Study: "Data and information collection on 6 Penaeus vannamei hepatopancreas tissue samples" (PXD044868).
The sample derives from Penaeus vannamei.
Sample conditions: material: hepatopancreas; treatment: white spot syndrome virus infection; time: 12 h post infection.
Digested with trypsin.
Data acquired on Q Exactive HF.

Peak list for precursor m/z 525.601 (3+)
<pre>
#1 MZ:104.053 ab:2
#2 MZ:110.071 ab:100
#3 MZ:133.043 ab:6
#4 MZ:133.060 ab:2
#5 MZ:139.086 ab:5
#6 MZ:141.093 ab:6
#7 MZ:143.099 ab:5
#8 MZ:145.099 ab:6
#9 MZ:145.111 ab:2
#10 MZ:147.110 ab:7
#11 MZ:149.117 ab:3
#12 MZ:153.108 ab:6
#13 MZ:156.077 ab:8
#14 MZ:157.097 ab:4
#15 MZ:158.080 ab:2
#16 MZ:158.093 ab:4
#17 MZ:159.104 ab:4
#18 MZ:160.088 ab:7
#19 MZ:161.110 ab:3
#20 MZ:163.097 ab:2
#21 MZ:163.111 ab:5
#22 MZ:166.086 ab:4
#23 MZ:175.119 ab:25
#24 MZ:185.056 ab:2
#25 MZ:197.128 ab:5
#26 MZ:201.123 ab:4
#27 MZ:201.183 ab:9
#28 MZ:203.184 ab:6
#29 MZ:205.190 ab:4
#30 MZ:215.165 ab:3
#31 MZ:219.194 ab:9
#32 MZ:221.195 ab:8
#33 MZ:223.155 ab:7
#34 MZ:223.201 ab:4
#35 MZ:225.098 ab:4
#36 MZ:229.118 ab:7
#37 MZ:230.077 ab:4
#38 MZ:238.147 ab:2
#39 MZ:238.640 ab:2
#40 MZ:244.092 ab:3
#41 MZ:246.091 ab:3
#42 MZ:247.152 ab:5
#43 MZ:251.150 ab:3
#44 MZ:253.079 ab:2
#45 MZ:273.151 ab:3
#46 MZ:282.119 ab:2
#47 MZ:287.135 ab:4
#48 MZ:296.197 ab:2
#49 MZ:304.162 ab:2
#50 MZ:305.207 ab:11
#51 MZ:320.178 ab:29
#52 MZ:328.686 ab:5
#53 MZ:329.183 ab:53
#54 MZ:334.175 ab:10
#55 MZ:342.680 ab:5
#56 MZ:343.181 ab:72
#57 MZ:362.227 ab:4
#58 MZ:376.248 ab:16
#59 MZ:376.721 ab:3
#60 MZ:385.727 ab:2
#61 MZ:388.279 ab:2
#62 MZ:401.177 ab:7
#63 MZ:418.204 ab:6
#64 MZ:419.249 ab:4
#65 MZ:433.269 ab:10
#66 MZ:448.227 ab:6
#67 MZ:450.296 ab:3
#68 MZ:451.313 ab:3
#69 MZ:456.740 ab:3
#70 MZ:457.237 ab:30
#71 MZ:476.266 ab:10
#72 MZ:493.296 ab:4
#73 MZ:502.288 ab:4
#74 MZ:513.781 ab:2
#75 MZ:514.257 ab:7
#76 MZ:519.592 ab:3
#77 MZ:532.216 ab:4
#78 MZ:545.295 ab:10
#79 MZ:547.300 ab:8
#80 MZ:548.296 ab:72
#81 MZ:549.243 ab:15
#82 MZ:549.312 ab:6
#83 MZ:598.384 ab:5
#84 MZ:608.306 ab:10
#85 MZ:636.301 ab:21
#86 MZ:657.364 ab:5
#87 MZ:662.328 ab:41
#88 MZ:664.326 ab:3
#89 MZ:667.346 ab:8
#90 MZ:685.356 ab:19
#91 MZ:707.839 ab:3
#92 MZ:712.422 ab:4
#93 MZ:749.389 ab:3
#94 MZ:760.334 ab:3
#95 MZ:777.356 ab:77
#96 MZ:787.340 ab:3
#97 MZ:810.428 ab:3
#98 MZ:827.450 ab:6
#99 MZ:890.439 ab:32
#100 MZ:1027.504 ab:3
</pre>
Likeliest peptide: (+304.21)-AGN(+0.98)HIDIMNER 0.99
PTMs: an iTRAQ 8-plex tag on the N-terminus and deamidation on N3 | Theoretical neutral mass: 1573.7825 Da | Intensity explained: 61% | Measured neutral mass: 1573.781 Da | Stretches of unproven order: none
Matched peaks: y1 (175.119), y2 (304.162), y3 (418.204), y4 (549.243), y5 (662.328), y6 (777.356), y7 (890.439), y8 (1027.504), y8²⁺ (514.257), b1 (376.248), b2 (433.269), b3 (548.296), b4 (685.356), b4²⁺ (343.181), b6²⁺ (457.237), b7²⁺ (513.781), y1-NH3 (158.093), y2-NH3 (287.135), y3-NH3 (401.177), y4-NH3 (532.216), y6-NH3 (760.334), b4-H2O (667.346), b4-H2O²⁺ (334.175), b6-H2O²⁺ (448.227), a4 (657.364), prec-H2O³⁺ (519.592), int. ID-CO (201.123), int. HI-CO (223.155), int. ID (229.118), int. NE (244.092), int. MN (246.091), int. HI (251.150), imm(M) (104.053), imm(H) (110.071)